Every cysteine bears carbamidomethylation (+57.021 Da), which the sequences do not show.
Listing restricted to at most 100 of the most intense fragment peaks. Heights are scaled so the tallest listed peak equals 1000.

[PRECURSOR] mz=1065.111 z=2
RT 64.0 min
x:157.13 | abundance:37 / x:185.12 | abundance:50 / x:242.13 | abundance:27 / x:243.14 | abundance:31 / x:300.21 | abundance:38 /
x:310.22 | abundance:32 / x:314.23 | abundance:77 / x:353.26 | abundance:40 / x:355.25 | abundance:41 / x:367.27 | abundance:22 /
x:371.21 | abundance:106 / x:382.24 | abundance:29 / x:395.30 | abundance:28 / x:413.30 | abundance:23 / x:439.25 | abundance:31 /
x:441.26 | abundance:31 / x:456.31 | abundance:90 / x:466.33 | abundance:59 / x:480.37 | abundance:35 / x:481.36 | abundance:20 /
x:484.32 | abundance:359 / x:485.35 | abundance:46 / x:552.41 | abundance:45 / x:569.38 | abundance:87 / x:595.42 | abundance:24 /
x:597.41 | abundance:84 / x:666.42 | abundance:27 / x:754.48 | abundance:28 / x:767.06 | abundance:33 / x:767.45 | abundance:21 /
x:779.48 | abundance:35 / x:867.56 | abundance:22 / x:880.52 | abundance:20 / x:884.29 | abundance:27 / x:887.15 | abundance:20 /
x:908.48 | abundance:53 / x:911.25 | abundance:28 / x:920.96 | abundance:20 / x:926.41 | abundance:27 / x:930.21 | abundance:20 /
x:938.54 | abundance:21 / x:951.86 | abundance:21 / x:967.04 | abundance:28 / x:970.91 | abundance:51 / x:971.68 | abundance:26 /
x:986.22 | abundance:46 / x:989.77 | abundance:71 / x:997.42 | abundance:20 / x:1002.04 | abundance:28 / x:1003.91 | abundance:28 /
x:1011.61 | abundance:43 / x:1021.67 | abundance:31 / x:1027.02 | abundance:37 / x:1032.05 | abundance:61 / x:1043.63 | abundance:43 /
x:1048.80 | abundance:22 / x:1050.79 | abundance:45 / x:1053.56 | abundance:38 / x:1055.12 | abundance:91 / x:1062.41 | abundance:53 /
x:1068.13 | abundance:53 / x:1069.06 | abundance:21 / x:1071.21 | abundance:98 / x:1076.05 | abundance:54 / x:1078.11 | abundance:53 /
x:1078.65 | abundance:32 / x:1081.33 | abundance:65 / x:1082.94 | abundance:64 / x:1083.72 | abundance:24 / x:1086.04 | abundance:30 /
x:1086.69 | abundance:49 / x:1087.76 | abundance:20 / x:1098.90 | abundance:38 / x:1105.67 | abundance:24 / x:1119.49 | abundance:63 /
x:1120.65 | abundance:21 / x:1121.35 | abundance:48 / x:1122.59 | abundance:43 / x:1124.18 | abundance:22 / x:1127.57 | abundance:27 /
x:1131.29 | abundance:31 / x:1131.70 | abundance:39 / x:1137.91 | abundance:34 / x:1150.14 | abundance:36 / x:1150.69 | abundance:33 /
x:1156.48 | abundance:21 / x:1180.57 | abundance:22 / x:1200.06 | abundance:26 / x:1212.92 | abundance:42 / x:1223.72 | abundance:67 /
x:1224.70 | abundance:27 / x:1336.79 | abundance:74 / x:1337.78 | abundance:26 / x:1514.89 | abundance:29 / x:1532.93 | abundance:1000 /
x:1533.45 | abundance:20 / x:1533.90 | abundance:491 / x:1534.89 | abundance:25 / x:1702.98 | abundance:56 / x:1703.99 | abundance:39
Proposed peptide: AIELGIPVLTTIELADSFVK - almost certain
Molecular formula: C99H165N21O30
Monoisotopic mass: 2128.2031 Da
Intensity explained: 43%
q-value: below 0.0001
Protein: Carbamoyl phosphate synthase arginine-specific large chain (Nmar_1085, A9A4K3)
Residues: 1039-1058
Neutral mass: 2128.207 Da
Order taken from the database: A1-I2, P7-V8, L14-A15, S17-K20
Peak assignments:
ion	m/z
a2	157.13
b2	185.12
b3	314.23
a5	456.31
b5-H2O	466.33
y4	480.37
b5	484.32
b5 M+1	485.35
a6	569.38
y5	595.42
b6	597.41
y7	779.48
y8	908.48
y9	1021.67
y10-NH3	1105.67
y11	1223.72
y11 M+1	1224.70
y12	1336.79
y12 M+1	1337.78
y14-H2O	1514.89
y14	1532.93
y16	1702.98
y16 M+1	1703.99

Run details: Source species: Nitrosopumilus maritimus SCM1. Digestion enzyme: trypsin. Instrument | Orbitrap Fusion. Fragment m/z values are accurate only to about 0.5.